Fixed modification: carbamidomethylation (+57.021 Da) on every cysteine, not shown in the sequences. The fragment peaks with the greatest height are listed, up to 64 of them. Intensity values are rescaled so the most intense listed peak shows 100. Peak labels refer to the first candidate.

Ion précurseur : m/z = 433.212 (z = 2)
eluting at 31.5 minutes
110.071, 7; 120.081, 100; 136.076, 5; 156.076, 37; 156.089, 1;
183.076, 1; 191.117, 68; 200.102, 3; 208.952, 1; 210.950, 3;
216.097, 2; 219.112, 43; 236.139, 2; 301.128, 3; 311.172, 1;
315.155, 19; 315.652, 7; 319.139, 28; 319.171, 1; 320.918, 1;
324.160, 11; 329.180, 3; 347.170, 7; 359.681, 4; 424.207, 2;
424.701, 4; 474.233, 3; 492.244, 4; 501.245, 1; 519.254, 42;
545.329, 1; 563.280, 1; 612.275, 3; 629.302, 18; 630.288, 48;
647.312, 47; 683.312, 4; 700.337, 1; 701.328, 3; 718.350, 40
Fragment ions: 156.076 [y1 +H], 319.139 [y2 +Y], 519.254 [y4 +SL], 647.312 [y5 +Q], 324.160 [y5^2], 718.350 [y6 +A], 359.681 [y6^2], 219.112 [b2 +FA], 347.170 [b3 +Q], 301.128 [y2-18], 501.245 [y4-18], 629.302 [y5-18], 630.288 [y5-17], 315.155 [y5-18^2], 700.337 [y6-18], 701.328 [y6-17], 191.117 [a2], 319.171 [a3], 424.207 [parent-18^2], 424.701 [parent-17^2], 200.102 [int AQ], 216.097 [int QS], 311.172 [int QSL-18], 329.180 [int QSL], 492.244 [int QSLY], 110.071 [Imm-H], 120.081 [Imm-F], 136.076 [Imm-Y]
Likeliest peptide: FAQSLYH 98%
Molecular formula: C41H56N10O11 | Explained intensity: 95% | Protein match: Cadherin-8 (CDH8, P55286) | Organism: Homo sapiens | Observed mass: 864.409 Da | Stretches of unproven order: S4-L5

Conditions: Taxon: Homo sapiens. MS/MS fragmentation: HCD.